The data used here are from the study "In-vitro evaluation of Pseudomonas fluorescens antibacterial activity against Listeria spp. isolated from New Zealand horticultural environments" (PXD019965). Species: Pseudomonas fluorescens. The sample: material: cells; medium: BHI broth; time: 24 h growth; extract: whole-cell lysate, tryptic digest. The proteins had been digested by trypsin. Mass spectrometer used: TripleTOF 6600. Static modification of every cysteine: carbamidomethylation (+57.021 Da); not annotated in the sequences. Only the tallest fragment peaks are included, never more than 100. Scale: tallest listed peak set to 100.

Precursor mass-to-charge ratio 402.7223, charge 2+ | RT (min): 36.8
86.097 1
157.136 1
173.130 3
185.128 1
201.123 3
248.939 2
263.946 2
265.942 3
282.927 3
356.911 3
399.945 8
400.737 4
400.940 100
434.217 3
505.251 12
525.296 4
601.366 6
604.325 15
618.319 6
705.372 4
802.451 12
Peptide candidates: {"VTVAMAGR": "near certain"}
Modified residues: none
Explained intensity: 21%
Bond coverage: 4 of 7
Protein: Phosphoglucosamine mutase (glmM, A0A5E6TNK8)
Location: 396-403
Taxon: Pseudomonas fluorescens
Neutral mass: 803.430 Da
Order not fixed by the main ion series: M5-R8
Annotated peaks: 434.217 is y4, 505.251 is y5, 604.325 is y6, 705.372 is y7, 201.123 is b2, 173.130 is a2